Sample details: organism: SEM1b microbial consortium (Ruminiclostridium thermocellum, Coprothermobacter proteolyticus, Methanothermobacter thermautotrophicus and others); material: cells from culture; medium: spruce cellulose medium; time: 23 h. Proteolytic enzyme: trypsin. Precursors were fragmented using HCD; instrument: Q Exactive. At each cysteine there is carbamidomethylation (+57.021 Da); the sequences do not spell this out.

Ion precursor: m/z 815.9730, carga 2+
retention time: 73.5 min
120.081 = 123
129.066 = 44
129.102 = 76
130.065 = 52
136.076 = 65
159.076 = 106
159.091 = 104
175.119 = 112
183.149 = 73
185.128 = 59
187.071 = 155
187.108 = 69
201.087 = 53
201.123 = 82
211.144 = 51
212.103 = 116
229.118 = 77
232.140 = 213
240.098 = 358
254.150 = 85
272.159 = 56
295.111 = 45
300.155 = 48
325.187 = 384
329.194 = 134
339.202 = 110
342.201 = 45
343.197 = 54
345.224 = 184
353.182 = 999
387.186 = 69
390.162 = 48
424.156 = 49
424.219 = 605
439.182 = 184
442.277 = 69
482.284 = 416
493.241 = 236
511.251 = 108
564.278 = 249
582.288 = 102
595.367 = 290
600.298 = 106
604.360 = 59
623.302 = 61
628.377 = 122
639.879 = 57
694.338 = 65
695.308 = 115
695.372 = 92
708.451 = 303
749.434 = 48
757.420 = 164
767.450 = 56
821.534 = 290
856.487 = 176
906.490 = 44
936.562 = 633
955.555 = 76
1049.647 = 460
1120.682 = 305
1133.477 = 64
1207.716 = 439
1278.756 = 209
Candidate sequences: {"[Gln->pyro-Glu]-QQIASAIDIIIHLGR": "confident, 99%"}
Chemical formula: C73H123N21O21
Monoisotopic mass: 1629.9202 Da
Precursor mass error: +6.9 ppm
Explained intensity: 75%
Bond coverage: 13 of 14
Protein match: Type II secretion system protein E (Cthe_1339, A3DF42)
Residues: 331-345
Species: Acetivibrio thermocellus
Measured neutral mass: 1629.931 Da
Order not shown by the fragments: Q1-Q2
Assigned peaks:
120.081 = 123 (?)
129.066 = 44 (?)
129.102 = 76 (?)
130.065 = 52 (?)
136.076 = 65 (?)
159.076 = 106 (internal AS)
159.091 = 104 (?)
175.119 = 112 (y1)
183.149 = 73 (?)
185.128 = 59 (internal IA)
187.071 = 155 (?)
187.108 = 69 (?)
201.087 = 53 (?)
201.123 = 82 (internal ID-CO)
211.144 = 51 (?)
212.103 = 116 (a2)
229.118 = 77 (internal ID)
232.140 = 213 (y2)
240.098 = 358 (b2)
254.150 = 85 (internal IAS-H2O)
272.159 = 56 (internal IAS)
295.111 = 45 (?)
300.155 = 48 (internal AID)
325.187 = 384 (a3)
329.194 = 134 (?)
339.202 = 110 (?)
342.201 = 45 (internal IDI)
343.197 = 54 (?)
345.224 = 184 (y3)
353.182 = 999 (b3)
387.186 = 69 (internal SAID)
390.162 = 48 (?)
424.156 = 49 (?)
424.219 = 605 (b4)
439.182 = 184 (?)
442.277 = 69 (?)
482.284 = 416 (y4)
493.241 = 236 (b5-H2O)
511.251 = 108 (b5)
564.278 = 249 (b6-H2O)
582.288 = 102 (b6)
595.367 = 290 (y5)
600.298 = 106 (?)
604.360 = 59 (y11++)
623.302 = 61 (?)
628.377 = 122 (?)
639.879 = 57 (y12++)
694.338 = 65 (?)
695.308 = 115 (?)
695.372 = 92 (b7)
708.451 = 303 (y6)
749.434 = 48 (?)
757.420 = 164 (?)
767.450 = 56 (?)
821.534 = 290 (y7)
856.487 = 176 (?)
906.490 = 44 (?)
936.562 = 633 (y8)
955.555 = 76 (?)
1049.647 = 460 (y9)
1120.682 = 305 (y10)
1133.477 = 64 (?)
1207.716 = 439 (y11)
1278.756 = 209 (y12)
Looks chimeric with: SVVGLQTFIDDDAEVVESVIGPR/3 at m/z 815.76, with b2 187.108, y3 329.194, b4 343.197, y4 442.277, y6 628.377, y7 757.420, y8 856.487, y9 955.555